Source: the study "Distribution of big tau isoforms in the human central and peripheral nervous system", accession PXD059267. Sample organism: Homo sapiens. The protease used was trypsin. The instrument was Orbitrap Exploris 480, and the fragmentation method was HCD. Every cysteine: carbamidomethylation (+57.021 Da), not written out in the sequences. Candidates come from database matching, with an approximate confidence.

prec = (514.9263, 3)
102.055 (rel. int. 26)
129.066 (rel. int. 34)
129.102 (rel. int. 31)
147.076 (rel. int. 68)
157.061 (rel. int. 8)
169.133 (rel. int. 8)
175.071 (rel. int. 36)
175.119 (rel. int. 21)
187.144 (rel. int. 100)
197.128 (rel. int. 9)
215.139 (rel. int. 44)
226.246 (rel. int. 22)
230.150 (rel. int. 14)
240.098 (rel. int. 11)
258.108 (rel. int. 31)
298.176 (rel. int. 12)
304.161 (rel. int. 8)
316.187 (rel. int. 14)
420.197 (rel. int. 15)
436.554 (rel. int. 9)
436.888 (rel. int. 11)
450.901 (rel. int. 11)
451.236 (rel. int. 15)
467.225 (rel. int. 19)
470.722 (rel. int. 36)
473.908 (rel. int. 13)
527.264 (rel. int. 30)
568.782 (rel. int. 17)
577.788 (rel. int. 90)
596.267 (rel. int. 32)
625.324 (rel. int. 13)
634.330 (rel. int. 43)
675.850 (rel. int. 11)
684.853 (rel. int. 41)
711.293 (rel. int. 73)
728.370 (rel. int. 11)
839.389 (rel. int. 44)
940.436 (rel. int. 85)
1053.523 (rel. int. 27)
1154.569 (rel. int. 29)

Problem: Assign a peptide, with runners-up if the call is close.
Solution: SSTLTLTKDEYER (prob. 0.99)

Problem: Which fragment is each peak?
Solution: 102.055 = immonium E | 147.076 = a2 | 157.061 = b2-18 | 175.071 = b2 | 175.119 = y1 | 187.144 = TL-28 internal | 197.128 = TL-18 internal | 215.139 = TL internal | 230.150 = TK internal | 258.108 = b3-18 | 298.176 = TLT-18 internal | 304.161 = y2 | 316.187 = TLT internal | 420.197 = y6^2+ | 467.225 = y3 | 470.722 = y7^2+ | 527.264 = y8^2+ | 568.782 = y9-18^2+ | 577.788 = y9^2+ | 596.267 = y4 | 625.324 = y10-18^2+ | 634.330 = y10^2+ | 675.850 = y11-18^2+ | 684.853 = y11^2+ | 711.293 = y5 | 728.370 = y12^2+ | 839.389 = y6 | 940.436 = y7 | 1053.523 = y8 | 1154.569 = y9

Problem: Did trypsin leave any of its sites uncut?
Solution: The count is 1, after K8.